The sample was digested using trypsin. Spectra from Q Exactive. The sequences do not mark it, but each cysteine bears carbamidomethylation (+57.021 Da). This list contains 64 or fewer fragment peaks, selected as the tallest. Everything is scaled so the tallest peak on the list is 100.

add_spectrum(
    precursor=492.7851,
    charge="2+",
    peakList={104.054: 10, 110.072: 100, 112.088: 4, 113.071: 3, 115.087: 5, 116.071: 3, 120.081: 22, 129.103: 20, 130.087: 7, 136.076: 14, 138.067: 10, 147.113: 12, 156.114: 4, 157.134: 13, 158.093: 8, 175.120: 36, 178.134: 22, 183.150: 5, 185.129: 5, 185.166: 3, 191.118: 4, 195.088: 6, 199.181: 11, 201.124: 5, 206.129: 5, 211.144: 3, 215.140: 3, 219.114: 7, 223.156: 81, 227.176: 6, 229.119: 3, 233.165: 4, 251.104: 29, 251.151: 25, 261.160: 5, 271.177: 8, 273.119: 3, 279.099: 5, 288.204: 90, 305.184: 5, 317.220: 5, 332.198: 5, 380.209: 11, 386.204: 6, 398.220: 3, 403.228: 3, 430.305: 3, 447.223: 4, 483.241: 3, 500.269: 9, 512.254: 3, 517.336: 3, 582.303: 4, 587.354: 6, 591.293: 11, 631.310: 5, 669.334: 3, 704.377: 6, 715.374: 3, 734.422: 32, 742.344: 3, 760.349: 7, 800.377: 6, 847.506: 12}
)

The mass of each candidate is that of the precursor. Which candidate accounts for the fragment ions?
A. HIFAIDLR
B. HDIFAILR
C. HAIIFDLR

A; HIFAIDLR.

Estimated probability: 0.99
Fragment matches: 110.072 (imm(H)), 112.088 (imm(R-NH3)), 120.081 (imm(F)), 157.134 (int AI-CO), 158.093 (y1-NH3), 175.120 (y1), 185.129 (int AI), 191.118 (int FA-CO), 201.124 (int ID-CO), 219.114 (int FA), 223.156 (a2), 229.119 (int ID), 233.165 (int IF-CO), 251.151 (b2), 261.160 (int IF), 271.177 (y2-NH3), 288.204 (y2), 332.198 (int IFA), 380.209 (b3-H2O), 386.204 (y3-NH3), 398.220 (b3), 403.228 (y3), 447.223 (int FAID), 587.354 (y5), 734.422 (y6), 847.506 (y7)